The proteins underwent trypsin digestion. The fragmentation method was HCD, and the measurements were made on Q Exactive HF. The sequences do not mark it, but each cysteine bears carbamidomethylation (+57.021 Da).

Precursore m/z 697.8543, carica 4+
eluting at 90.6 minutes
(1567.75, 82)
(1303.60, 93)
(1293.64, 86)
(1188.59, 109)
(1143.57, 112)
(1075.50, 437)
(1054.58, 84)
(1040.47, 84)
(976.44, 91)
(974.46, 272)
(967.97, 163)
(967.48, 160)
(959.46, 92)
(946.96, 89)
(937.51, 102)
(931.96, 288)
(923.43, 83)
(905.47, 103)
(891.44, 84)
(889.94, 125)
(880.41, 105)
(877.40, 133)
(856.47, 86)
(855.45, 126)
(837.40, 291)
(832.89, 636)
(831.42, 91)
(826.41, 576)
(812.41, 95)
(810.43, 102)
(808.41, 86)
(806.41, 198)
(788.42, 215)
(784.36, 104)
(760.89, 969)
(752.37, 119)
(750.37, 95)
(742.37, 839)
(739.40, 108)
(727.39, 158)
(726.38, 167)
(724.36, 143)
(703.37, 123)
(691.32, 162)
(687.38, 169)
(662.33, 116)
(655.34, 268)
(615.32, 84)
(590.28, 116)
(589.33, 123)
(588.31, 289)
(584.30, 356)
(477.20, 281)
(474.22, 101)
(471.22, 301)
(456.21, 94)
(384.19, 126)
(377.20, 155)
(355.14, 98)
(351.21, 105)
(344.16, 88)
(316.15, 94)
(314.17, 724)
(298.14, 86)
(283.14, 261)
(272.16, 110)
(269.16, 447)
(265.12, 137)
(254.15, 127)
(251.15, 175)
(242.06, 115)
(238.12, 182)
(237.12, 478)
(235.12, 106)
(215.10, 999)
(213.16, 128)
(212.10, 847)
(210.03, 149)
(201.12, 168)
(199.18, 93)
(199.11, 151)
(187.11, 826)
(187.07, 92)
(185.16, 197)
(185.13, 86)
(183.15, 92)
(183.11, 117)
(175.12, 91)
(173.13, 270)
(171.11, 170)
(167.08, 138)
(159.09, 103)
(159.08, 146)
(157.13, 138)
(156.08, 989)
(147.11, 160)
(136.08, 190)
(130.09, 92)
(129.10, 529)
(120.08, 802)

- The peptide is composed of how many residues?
  Residues: 27.

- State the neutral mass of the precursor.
  With 1.00728 as the proton mass, (m/z − 1.00728) × 4 = 2787.388 Da.

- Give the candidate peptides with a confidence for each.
  KVADALTNAVAHVDDMPNALSALSDLH
Estimated confidence: 99%
Other candidates: -

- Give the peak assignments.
  156.08 is y1, 269.16 is y2, 384.19 is y3, 471.22 is y4, 584.30 is y5, 655.34 is y6, 742.37 is y7, 855.45 is y8, 1054.58 is b11, 703.37 is b14++, 760.89 is b15++, 826.41 is b16++, 931.96 is b18++, 967.48 is b19++, 251.15 is y2-H2O, 724.36 is y7-H2O, 1143.57 is y22-H2O++, 199.11 is b4-NH3++, 752.37 is b15-NH3++, 923.43 is b18-NH3++, 254.15 is ALS-H2O internal, 272.16 is ALS internal, 283.14 is PNA internal, 298.14 is LSD-H2O internal, 316.15 is LSD internal

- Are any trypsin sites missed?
  The sequence shows 1: after K1.